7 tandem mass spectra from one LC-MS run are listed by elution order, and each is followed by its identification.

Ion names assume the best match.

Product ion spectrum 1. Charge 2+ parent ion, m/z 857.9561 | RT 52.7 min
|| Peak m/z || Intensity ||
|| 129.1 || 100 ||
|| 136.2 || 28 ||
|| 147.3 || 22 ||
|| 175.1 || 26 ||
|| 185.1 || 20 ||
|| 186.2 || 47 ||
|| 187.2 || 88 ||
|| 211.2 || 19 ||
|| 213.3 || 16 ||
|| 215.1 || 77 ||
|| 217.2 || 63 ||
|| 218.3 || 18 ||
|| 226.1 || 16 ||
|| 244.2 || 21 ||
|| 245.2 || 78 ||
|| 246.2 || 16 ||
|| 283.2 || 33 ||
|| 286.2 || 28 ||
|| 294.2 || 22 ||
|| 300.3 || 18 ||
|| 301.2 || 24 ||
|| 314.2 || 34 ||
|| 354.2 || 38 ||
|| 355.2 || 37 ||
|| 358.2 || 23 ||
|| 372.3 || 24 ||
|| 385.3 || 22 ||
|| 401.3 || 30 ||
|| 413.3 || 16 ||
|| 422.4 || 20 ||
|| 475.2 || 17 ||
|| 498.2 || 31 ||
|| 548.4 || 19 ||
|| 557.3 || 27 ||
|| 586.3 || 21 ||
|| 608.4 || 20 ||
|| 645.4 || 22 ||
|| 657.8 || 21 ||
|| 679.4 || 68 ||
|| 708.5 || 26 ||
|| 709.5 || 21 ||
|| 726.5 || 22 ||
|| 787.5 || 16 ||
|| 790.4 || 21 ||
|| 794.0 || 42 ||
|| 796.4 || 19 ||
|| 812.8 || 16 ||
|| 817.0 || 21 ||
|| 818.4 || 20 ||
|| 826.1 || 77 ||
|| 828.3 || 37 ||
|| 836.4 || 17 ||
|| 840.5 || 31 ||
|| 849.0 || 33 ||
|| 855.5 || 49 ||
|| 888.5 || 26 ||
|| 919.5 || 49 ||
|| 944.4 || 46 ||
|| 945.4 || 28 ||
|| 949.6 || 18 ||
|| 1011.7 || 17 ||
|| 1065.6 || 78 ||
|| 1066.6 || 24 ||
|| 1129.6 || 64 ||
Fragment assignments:
147.3,y1
294.2,y2
422.4,y3
608.4,y5
919.5,y8
1129.6,y10
657.8,y12++
215.1,b2
286.2,b3
401.3,b4
586.3,b6
796.4,b8
129.1,y1-H2O
187.2,a2
849.0,parent-H2O++
Proposed peptide: TLADGKPLPLTADQM[Oxidation]K [99%]
Molecular formula: C74H127N19O25S
Order not shown by the fragments: T1-L2, G5-K6, P7-L8, P9-T11, A12-D13

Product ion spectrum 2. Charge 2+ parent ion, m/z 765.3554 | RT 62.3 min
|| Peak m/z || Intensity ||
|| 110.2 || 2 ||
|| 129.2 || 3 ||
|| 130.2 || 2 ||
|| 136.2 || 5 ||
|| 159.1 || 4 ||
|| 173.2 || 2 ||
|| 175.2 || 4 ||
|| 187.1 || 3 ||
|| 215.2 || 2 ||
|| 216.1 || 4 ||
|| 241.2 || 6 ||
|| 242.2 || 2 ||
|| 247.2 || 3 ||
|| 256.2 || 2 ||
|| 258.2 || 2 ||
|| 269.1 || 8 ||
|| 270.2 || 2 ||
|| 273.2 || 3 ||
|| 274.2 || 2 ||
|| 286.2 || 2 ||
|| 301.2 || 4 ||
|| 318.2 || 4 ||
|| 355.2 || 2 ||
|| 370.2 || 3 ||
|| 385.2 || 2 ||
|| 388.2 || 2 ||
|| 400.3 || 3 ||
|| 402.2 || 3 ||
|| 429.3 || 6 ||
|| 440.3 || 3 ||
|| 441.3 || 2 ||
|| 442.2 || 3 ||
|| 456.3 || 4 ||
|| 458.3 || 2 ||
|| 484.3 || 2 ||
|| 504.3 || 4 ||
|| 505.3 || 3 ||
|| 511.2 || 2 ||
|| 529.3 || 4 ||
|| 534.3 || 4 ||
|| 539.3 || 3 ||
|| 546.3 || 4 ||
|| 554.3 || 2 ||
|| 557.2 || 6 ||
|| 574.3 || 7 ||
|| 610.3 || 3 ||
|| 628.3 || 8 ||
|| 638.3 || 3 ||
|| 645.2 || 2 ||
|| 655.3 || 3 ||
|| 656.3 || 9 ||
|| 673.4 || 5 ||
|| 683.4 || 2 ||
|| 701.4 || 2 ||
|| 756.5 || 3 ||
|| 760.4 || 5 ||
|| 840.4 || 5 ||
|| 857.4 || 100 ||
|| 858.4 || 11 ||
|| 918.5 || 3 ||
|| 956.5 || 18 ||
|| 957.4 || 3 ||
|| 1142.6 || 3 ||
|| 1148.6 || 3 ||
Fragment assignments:
175.2,y1
534.3,y4
760.4,y6
857.4,y7
429.3,y7++
956.5,y8
1142.6,y9
173.2,b2
274.2,b3
388.2,b4
574.3,b5
673.4,b6
286.2,y2-H2O
385.2,y3-H2O
840.4,y7-NH3
256.2,b3-H2O
370.2,b4-H2O
557.2,b5-NH3
655.3,b6-H2O
656.3,b6-NH3
546.3,a5
159.1,imm W
858.4,y7 iso1
957.4,y8 iso1
Proposed peptide: GDTNWVPPEMVER [99%]
Molecular formula: C66H100N18O22S
Order not shown by the fragments: G1-D2, P8-E9, M10-E12

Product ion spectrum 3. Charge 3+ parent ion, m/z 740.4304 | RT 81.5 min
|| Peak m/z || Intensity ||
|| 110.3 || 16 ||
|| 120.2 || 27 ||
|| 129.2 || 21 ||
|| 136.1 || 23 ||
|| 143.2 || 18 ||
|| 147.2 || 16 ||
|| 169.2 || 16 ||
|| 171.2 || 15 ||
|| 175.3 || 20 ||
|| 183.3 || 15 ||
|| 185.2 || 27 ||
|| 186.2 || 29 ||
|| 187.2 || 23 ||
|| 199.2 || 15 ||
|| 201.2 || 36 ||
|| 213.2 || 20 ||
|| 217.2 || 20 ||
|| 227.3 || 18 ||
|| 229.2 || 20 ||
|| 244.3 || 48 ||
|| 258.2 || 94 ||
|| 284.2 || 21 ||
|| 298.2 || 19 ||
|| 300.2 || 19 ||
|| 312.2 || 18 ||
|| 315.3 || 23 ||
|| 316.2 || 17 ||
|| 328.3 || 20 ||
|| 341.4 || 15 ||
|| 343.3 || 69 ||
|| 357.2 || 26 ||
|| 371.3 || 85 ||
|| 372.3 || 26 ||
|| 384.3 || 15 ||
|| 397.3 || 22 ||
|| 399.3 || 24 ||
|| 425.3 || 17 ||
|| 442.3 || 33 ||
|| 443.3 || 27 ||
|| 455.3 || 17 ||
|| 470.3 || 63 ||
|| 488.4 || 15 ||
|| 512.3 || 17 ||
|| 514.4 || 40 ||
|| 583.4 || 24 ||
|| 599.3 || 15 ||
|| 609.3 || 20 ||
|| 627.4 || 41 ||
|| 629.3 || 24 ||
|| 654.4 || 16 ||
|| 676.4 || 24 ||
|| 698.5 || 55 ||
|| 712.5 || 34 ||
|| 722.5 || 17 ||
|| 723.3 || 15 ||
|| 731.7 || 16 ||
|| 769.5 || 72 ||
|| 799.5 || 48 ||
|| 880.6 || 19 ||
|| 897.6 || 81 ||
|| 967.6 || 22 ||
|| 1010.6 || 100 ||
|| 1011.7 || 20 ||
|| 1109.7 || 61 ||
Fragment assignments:
175.3,y1
371.3,y3
186.2,y3++
442.3,y4
328.3,y6++
1109.7,y10
769.5,y14++
227.3,b2
284.2,b3
397.3,b4
425.3,y4-NH3
654.4,a7
199.2,a2 or b4++
880.6,b17-H2O++ or a9
372.3,y3 iso1
Proposed peptide: LLGLGNNLLMARQGLVNAPVR [99%]
Molecular formula: C97H171N31O26S
Order not shown by the fragments: G5-N7, L8-A11, R12-L15, V16-N17, P19-V20

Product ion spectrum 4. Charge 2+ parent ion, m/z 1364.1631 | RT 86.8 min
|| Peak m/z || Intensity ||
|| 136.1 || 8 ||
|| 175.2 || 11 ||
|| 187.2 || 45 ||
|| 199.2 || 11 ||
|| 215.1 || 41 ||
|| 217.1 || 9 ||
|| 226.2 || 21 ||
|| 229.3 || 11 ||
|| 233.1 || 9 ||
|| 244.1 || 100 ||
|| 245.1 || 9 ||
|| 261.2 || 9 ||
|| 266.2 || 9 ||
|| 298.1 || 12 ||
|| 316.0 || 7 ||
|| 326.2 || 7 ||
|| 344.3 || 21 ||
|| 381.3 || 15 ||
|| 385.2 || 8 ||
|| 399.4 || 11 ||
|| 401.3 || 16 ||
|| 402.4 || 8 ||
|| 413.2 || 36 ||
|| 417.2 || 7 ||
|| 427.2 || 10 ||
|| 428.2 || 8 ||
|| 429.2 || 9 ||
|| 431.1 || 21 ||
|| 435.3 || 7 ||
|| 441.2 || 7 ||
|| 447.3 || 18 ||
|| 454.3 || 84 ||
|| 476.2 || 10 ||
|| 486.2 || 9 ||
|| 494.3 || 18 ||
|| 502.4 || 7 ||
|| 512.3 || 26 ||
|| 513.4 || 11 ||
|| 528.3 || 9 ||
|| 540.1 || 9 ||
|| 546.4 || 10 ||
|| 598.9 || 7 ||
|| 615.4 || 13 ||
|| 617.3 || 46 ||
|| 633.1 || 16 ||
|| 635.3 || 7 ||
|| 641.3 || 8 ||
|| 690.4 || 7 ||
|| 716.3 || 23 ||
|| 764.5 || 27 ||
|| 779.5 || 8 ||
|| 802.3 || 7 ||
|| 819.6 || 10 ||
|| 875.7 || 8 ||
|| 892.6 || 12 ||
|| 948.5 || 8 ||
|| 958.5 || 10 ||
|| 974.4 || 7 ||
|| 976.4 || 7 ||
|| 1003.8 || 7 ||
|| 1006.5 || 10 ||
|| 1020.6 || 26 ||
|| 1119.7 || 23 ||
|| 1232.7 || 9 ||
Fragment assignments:
244.1,y2
454.3,y4
617.3,y5
764.5,y6
892.6,y7
1020.6,y8
1119.7,y9
1232.7,y10
1006.5,y17++
215.1,b2
344.3,b3
431.1,b4
716.3,b7
976.4,b9
226.2,y2-H2O
326.2,b3-H2O
413.2,b4-H2O
512.3,b5-H2O
641.3,b6-H2O
958.5,b9-H2O
187.2,a2
316.0,a3
502.4,a5
948.5,a9
136.1,imm Y
513.4,b5-H2O iso1
Proposed peptide: TIESVEGPYGEEGM[Oxidation]IVQQFYPLPK [99%]
Molecular formula: C124H187N27O40S
Order not shown by the fragments: T1-I2, V5-G7, P8-Y9, G10-M14, P21-L22, P23-K24

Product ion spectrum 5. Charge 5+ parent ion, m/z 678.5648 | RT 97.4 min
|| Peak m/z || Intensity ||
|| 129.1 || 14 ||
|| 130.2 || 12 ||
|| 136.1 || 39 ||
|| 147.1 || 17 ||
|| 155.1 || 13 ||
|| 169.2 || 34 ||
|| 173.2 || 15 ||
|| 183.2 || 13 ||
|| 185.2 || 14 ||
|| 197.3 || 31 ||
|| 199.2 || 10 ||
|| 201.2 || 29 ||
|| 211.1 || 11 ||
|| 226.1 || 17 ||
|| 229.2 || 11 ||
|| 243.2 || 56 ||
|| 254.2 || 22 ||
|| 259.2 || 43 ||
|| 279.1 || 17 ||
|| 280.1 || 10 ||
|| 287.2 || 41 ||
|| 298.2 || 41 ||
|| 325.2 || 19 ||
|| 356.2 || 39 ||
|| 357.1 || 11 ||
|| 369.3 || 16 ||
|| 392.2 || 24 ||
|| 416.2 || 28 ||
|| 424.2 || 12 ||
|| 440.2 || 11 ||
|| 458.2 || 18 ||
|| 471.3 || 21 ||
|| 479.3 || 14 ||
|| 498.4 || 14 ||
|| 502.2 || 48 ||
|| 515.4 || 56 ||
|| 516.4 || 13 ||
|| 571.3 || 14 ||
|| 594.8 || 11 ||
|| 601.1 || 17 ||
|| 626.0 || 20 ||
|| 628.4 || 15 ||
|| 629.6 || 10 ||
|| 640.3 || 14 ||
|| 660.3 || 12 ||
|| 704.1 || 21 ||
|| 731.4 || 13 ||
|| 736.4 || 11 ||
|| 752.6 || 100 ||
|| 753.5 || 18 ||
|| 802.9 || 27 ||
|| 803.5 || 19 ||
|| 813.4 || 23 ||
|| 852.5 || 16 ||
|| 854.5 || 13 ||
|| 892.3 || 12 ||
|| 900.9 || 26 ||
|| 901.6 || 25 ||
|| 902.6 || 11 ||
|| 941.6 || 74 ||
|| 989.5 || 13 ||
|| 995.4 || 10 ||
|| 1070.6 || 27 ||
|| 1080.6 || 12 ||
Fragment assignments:
147.1,y1
515.4,y5
628.4,y6
1080.6,y10
626.0,y12++
704.1,y14++
752.6,y15++
802.9,y16++
243.2,b2
356.2,b3
813.4,b8
129.1,y1-H2O
229.2,y2-NH3
226.1,b2-NH3
995.4,b10-H2O
852.5,y8 or y17++
136.1,imm Y
357.1,b3 iso1
516.4,y5 iso1
Proposed peptide: NQLPSGSELSLYDIAPVTPGVAVDLSHIPTAVK [90%]
Molecular formula: C152H246N38O49
Order not shown by the fragments: N1-Q2, P4-E8, L9-V17, G20-V21, A22-V23, D24-H27, P29-V32

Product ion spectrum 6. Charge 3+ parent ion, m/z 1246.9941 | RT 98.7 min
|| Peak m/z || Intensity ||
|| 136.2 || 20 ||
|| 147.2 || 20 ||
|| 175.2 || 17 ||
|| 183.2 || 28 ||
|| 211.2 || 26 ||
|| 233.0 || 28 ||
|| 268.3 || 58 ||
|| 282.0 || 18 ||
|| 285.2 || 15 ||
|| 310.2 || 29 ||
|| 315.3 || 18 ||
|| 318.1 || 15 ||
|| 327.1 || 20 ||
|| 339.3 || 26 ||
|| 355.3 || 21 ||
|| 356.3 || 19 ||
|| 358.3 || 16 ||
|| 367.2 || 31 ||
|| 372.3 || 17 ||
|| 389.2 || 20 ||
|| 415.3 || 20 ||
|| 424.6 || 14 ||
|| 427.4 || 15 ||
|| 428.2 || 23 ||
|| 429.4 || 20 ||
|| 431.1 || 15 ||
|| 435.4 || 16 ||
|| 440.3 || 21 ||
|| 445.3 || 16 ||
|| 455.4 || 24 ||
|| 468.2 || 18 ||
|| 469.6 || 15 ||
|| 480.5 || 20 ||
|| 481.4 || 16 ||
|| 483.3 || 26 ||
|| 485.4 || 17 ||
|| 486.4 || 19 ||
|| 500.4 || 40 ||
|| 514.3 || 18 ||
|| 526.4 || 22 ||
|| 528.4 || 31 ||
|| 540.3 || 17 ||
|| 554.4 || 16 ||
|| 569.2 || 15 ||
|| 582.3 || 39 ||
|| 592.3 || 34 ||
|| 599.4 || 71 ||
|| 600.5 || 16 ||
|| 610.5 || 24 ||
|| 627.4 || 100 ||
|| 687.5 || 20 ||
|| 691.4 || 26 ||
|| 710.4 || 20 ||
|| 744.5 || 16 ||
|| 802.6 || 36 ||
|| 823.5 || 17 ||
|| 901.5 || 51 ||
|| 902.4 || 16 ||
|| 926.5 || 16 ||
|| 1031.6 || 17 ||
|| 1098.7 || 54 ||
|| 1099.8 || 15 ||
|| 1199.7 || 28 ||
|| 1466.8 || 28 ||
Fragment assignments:
147.2,y1
389.2,y3
744.5,y6
1098.7,y9
1199.7,y10
1466.8,y13
318.1,b3
415.3,b4
528.4,b5
627.4,b6
582.3,b11++
599.4,a6
500.4,a5 or y4-H2O
136.2,imm Y
1099.8,y9 iso1
Proposed peptide: FLGPLVPIPTQHQVPNDAQGYPAVTPEQLLELEK [90%]
Molecular formula: C172H268N42O51
Order not shown by the fragments: F1-G3, P7-Q11, H12-Y21, P22-V24, P26-Q28, L29-E31, L32-E33

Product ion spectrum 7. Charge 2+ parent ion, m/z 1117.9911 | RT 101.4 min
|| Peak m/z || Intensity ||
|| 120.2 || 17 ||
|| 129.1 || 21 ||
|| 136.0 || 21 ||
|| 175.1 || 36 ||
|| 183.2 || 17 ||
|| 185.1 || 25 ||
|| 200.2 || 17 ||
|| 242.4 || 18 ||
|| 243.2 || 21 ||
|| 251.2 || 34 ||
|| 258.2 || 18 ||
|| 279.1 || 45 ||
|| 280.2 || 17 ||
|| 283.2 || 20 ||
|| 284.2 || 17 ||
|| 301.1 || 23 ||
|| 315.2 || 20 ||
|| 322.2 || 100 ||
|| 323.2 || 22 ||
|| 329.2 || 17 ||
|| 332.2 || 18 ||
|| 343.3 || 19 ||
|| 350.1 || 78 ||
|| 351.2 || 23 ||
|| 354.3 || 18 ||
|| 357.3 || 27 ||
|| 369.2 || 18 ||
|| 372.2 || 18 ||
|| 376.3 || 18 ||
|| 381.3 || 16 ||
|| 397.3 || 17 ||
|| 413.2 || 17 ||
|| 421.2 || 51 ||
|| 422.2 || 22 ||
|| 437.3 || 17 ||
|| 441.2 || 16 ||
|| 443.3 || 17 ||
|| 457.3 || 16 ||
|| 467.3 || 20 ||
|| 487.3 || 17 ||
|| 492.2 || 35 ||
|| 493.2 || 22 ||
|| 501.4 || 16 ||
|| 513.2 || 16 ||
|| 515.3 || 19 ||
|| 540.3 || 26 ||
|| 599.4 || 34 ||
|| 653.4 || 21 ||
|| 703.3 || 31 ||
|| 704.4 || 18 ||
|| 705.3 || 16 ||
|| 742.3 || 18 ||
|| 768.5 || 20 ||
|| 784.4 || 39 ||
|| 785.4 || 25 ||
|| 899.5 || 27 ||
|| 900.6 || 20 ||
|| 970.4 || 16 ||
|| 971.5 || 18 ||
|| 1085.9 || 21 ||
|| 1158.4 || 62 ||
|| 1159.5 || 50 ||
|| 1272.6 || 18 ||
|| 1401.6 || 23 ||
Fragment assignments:
175.1,y1
322.2,y2
437.3,y3
653.4,y5
784.4,y6
899.5,y7
970.4,y8
1158.4,y10
279.1,b2
350.1,b3
421.2,b4
492.2,b5
332.2,b3-H2O
703.3,b7-H2O
251.2,a2
120.2,imm F
136.0,imm Y
351.2,b3 iso1
785.4,y6 iso1
900.6,y7 iso1
1159.5,y10 iso1
Proposed peptide: DYAAAQTIEIGMADMSEDFR via the M+1 peak [90%]
Molecular formula: C94H144N24O35S2
Order not shown by the fragments: D1-Y2, Q6-I10, G11-M12, S16-E17

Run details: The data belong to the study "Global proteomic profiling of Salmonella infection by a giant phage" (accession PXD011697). The sample: organism: Salmonella enterica serovar Typhimurium; material: cells; medium: M9CA medium with glucose. The protease here was trypsin. Which instrument? Orbitrap Fusion Lumos. Fragment masses are of low resolution, good to about 0.5 m/z.